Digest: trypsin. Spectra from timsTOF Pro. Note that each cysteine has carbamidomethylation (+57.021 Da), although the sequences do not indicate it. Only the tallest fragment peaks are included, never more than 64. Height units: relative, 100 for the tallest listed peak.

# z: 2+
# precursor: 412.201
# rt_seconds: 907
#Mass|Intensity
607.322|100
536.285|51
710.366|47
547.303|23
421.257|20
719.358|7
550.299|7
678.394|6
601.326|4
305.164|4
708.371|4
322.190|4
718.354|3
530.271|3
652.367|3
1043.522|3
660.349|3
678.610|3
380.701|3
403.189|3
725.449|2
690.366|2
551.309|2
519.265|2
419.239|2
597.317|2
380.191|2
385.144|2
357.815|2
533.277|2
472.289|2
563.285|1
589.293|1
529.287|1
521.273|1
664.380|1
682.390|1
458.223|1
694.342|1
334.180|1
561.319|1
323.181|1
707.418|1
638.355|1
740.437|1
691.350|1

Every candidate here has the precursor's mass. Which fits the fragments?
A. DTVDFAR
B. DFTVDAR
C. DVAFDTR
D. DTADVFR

D, peptide DTADVFR. Matched ions (b and y): 2 for A, 1 for B, 1 for C and 5 for D.

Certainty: 0.99
Peak identities: y2 = 322.190; y3 = 421.257; y4 = 536.285; y5 = 607.322; y6 = 708.371; y2-NH3 = 305.164; y6-H2O = 690.366; y6-NH3 = 691.350